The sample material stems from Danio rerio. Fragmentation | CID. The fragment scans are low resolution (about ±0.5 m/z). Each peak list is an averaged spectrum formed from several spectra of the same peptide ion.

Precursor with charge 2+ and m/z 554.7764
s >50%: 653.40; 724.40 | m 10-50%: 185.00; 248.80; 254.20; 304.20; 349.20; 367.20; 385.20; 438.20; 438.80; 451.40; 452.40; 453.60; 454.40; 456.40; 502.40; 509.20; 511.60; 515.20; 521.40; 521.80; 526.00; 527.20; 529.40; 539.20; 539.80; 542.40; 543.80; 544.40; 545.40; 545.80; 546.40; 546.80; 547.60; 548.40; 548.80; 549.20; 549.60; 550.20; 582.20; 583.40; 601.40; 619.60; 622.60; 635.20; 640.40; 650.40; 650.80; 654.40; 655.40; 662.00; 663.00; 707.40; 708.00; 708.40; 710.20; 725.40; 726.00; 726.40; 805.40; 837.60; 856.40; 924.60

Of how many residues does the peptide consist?
10 residues long.

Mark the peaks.
y(2) +ER	304.20
y(3) +F	451.40
y(4) +M	582.20
y(5) +A	653.40
y(6) +A	724.40
y(7) +L	837.60
y(8) +S	924.60
y(9)^2+ +P	511.60
b(4)	385.20
b(5) +A	456.40
b(8) +AMF	805.40
y(6)-NH3	707.40
b(3)-H2O	254.20
b(4)-H2O	367.20
b(7)-H2O	640.40
precursor-H2O^2+	545.80
y(3) isotope	452.40
y(5) isotope	654.40
y(6) isotope	725.40

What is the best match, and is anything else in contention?
SPSLAAMFER, 0.99

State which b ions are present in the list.
b4, b5 and b8.

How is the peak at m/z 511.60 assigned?
The ion observed at m/z 511.60 is y(9)^2+. It represents the last 9 residues (PSLAAMFER), charge 2+.

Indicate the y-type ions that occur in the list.
y2, y3, y4, y5, y6, y7, y8 and y9.